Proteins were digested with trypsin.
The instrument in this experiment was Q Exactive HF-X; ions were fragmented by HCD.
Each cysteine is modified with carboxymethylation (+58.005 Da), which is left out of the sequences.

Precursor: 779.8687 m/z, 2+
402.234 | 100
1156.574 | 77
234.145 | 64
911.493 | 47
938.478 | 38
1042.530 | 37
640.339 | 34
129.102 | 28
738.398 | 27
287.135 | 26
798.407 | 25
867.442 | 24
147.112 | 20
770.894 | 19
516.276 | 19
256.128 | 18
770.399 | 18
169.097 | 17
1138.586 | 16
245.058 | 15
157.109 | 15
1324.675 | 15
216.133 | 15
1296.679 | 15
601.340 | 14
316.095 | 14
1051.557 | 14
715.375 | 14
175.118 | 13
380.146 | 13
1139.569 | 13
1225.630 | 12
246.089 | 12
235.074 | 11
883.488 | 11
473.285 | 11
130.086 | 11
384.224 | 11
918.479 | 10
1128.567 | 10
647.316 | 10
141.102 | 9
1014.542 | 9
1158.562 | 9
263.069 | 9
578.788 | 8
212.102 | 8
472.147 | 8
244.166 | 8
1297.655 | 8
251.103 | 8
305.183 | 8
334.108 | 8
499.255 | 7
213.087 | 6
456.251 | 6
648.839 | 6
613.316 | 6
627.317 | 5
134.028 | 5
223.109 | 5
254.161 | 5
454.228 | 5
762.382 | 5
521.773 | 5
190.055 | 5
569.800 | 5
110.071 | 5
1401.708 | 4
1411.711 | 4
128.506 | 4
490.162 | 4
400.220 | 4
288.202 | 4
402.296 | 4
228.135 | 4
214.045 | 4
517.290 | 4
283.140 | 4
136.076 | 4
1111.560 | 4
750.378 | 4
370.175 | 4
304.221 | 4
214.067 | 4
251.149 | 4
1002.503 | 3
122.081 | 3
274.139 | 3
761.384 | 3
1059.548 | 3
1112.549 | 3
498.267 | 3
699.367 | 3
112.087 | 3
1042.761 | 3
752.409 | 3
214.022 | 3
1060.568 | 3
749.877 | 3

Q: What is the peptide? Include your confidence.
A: CTASSLAEHQANLR
Reliability: very high

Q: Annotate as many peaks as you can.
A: {"y8": 938.478, "y6": 738.398, "y7": 867.442, "y10": 1138.586, "b2-H2O": 245.058, "y1-H2O": 157.109, "y5": 601.340, "b3-H2O": 316.095, "y9": 1051.557, "y1": 175.118, "y11": 1225.630, "a2": 235.074, "y4": 473.285, "b2": 263.069, "b3": 334.108, "y4-NH3": 456.251, "y12++": 648.839, "y11++": 613.316, "a1": 134.028, "y10++": 569.800, "H immonium": 110.071, "b5-H2O": 490.162, "y2": 288.202, "R-NH3 immonium": 112.087}
Further peaks fit a co-eluting peptide: RPISADSAIMNPASK, charge 2, m/z 779.41; its peaks: y1 147.112, y2 234.145, b2 254.161, y3 305.183, y4 402.234, y5 516.276, b6 640.339, y6 647.316, b8 798.407, b9 911.493, b10 1042.530, b11 1156.574, y14 1401.708